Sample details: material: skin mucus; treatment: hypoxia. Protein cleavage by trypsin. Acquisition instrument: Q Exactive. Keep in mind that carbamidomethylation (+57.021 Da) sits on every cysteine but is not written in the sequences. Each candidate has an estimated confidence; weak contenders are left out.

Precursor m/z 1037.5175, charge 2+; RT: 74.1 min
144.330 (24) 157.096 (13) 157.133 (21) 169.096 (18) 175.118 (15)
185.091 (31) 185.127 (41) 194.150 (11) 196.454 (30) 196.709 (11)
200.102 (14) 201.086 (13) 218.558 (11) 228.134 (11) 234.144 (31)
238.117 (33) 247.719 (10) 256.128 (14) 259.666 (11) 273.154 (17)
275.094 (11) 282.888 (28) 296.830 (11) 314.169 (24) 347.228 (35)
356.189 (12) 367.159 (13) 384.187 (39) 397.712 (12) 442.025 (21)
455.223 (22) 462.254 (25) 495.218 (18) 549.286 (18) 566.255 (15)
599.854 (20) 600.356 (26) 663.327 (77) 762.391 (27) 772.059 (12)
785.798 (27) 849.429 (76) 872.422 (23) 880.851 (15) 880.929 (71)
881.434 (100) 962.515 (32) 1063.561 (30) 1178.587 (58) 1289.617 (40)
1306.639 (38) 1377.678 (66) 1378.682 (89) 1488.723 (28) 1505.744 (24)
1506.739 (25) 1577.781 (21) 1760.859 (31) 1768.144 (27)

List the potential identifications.
IAEPSAQAQDTLSVNSDLSK, 99%

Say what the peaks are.
157.096 [int. PS-CO], 157.133 [a2], 185.091 [int. PS], 185.127 [b2], 200.102 [int. AQ], 201.086 [int. AE], 234.144 [y2], 238.117 [int. PSA-H2O], 256.128 [int. PSA], 314.169 [b3], 347.228 [y3], 384.187 [int. PSAQ], 455.223 [int. PSAQA], 462.254 [y4], 549.286 [y5], 663.327 [y6], 762.391 [y7], 849.429 [y8], 872.422 [y17-NH3++], 880.929 [y17++], 881.434 [y17++ isotope], 962.515 [y9], 1063.561 [y10], 1178.587 [y11], 1289.617 [y12-NH3], 1306.639 [y12], 1377.678 [y13], 1378.682 [y13 isotope], 1488.723 [y14-NH3], 1505.744 [y14], 1506.739 [y14 isotope], 1760.859 [y17]